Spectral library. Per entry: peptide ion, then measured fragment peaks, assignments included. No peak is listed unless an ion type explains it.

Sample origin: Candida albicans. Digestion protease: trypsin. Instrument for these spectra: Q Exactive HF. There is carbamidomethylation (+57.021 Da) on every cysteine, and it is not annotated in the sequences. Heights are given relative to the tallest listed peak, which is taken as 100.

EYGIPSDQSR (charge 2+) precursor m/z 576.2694
136.075; 3 [immonium Y] / 175.119; 4 [y1] / 216.098; 2 [int QS] / 244.093; 7 [int DQ] / 265.118; 13 [a2] /
275.102; 17 [b2-H2O] / 293.113; 5 [b2] / 332.123; 6 [b3-H2O] / 345.164; 10 [y6^2] / 350.134; 15 [b3] /
390.209; 7 [y3] / 505.235; 2 [y4] / 542.256; 1 [b5-H2O] / 592.267; 4 [y5] / 629.289; 1 [b6-H2O] /
671.308; 3 [y6-H2O] / 672.292; 2 [y6-NH3] / 689.320; 100 [y6] / 802.404; 1 [y7] / 859.425; 13 [y8]
Estimated confidence: 0.99

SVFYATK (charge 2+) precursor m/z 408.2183
120.081; 16 [immonium F] / 129.102; 17 [y1-H2O] / 130.086; 5 [y1-NH3] / 136.076; 8 [immonium Y] / 147.113; 12 [y1] /
159.113; 100 [a2] / 173.092; 2 [int AT] / 187.108; 17 [b2] / 207.113; 2 [int YA-CO] / 230.150; 5 [y2-H2O] /
235.108; 2 [int YA] / 248.160; 21 [y2] / 283.144; 13 [int FY-CO] / 301.187; 3 [y3-H2O] / 311.139; 13 [int FY] /
315.168; 2 [y5^2] / 319.197; 24 [y3] / 382.175; 9 [int FYA] / 482.261; 18 [y4] / 483.224; 3 [int FYAT] /
611.318; 5 [y5-H2O] / 629.328; 65 [y5] / 728.396; 2 [y6]
Estimated confidence: 0.99

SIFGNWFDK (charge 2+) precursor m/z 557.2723
120.081; 22 [immonium F] / 129.102; 7 [y1-H2O] / 147.113; 3 [y1] / 159.092; 5 [immonium W] / 173.128; 100 [a2] /
201.123; 18 [b2] / 205.097; 3 [int FG] / 262.140; 7 [y2] / 319.140; 8 [int FGN] / 358.150; 4 [int GNW] /
409.208; 13 [y3] / 448.700; 2 [y7-NH3^2] / 457.214; 5 [y7^2] / 505.220; 4 [int FGNW] / 595.287; 8 [y4] /
709.329; 7 [y5] / 766.351; 30 [y6] / 913.419; 81 [y7]
Estimated confidence: 0.99